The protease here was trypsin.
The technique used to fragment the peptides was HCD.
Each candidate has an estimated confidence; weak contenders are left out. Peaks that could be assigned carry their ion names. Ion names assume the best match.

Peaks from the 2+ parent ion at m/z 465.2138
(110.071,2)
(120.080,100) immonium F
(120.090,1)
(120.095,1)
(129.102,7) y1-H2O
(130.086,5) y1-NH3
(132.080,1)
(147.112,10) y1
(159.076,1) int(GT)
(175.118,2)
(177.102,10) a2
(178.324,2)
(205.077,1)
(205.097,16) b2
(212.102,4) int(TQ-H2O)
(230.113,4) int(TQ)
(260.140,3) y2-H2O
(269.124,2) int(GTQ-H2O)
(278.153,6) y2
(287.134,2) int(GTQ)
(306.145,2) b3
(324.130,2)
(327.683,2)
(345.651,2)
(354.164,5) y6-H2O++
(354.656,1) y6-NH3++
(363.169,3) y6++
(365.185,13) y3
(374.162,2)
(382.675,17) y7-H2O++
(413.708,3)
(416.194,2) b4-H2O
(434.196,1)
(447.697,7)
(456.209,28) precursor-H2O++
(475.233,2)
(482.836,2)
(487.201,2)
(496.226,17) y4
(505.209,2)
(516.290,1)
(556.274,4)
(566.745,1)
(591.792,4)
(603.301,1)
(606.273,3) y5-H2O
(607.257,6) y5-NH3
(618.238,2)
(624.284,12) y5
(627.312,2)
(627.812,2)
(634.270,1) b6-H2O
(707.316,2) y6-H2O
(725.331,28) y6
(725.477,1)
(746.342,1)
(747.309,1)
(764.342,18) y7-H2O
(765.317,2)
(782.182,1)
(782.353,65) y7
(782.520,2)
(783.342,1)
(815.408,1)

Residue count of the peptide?
Peptide length = 8 residues.

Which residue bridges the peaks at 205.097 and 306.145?
The gap equals 101.048 and corresponds to threonine (T), which has a residue mass of 101.048.

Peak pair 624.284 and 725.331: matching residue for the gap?
Measured gap 101.047 versus residue mass 101.048: a match to threonine (T).

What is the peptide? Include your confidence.
1) FGTQMSMK, 99%

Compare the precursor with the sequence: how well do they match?
Calculation gives m/z 465.2146, hence an error of -1.7 ppm.

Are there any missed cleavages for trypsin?
No, none.

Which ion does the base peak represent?
The identity of the m/z 120.080 peak is immonium F: the immonium ion of phenylalanine.

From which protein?
BAR domain-containing protein (Rt10032_c07g3356, A0A511KG33, Rhodotorula toruloides), residues 248 to 255 (other genes whose proteins hold it: 2).